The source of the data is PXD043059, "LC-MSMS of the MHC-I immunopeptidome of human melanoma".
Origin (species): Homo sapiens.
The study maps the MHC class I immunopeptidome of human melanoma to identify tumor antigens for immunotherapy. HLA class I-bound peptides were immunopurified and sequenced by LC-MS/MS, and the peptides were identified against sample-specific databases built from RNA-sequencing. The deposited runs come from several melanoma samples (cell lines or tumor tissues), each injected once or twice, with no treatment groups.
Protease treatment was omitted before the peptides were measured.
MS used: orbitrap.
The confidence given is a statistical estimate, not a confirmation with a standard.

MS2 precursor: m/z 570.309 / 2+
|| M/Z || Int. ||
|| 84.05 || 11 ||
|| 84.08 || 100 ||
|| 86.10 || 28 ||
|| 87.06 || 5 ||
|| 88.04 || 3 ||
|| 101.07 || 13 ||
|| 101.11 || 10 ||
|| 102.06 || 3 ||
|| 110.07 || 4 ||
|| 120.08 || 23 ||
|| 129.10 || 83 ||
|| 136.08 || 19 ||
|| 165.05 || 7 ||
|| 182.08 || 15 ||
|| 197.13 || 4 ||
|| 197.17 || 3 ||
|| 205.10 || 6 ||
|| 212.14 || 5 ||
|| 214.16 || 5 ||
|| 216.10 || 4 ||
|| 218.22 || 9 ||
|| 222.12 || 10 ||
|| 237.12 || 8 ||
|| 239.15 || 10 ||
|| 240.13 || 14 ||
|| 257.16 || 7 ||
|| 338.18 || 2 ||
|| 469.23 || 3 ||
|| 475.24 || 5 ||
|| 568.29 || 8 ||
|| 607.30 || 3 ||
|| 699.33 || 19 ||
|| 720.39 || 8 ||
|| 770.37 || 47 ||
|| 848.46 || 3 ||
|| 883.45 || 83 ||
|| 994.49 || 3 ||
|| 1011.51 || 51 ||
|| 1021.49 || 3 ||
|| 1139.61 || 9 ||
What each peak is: 84.08 [imm. K-NH3], 883.45 [y7], 1011.51 [y8], 770.37 [y6], 86.10 [imm. L/I], 699.33 [y5], 136.08 [imm. Y], 182.08 [y1], 240.13 [b2-NH3], 101.07 [imm. Q], 84.05 [imm. Q-NH3], 239.15 [b2-H2O], 101.11 [a1], 1139.61 [precursor], 568.29 [y4], 257.16 [b2], 212.14 [b4-H2O++], 994.49 [y8-NH3], 469.23 [y3], 338.18 [y2]
Peptide call: KQLAMVMRY, very high
Molecular formula: C50H86N14O12S2
Cleavages seen: 8 of 8
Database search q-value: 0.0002
Protein: Glia-derived nexin (SERPINE2, P07093)
Precursor neutral mass: 1138.603 Da